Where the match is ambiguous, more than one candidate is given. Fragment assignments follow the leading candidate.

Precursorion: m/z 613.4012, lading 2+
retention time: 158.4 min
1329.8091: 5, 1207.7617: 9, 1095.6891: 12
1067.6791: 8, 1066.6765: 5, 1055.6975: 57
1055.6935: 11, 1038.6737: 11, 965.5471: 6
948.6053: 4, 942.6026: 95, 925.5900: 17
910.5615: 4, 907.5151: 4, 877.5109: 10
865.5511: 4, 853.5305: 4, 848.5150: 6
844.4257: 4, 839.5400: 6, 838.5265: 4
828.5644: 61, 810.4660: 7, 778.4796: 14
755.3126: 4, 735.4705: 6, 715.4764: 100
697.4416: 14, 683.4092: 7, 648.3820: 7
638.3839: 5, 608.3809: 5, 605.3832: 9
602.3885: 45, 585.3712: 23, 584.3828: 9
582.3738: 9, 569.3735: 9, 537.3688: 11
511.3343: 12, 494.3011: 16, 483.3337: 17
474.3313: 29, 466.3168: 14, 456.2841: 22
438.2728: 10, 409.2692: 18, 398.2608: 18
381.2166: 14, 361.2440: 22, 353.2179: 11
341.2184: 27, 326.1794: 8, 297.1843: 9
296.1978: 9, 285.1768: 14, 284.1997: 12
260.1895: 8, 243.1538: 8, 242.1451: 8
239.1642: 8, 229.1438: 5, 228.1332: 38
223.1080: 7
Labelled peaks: 228.1332 = LN internal, 284.1997 = b(3), 341.2184 = ILN internal, 361.2440 = y(3), 381.2166 = b(4)-NH3, 456.2841 = LQLT internal, 474.3313 = y(4), 483.3337 = a(5), 494.3011 = b(5)-NH3, 511.3343 = b(5), 584.3828 = y(5)-H2O, 585.3712 = y(5)-NH3, 602.3885 = y(5), 715.4764 = y(6), 828.5644 = y(7), 848.5150 = b(8)-NH3, 865.5511 = b(8), 925.5900 = y(8)-NH3, 942.6026 = y(8), 948.6053 = b(9)-H2O, 1038.6737 = y(9)-NH3, 1055.6935 = y(9)
Shortlist: {"GILNLLQLTIK": "near certain"}
Precursor error: +5.9 ppm
Matched intensity: 60%
Observed mass: 1224.788 Da

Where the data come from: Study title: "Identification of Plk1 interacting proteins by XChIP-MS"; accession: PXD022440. The origin of the sample is Xenopus laevis. Cleavage enzyme: trypsin. Recorded on TripleTOF 4600.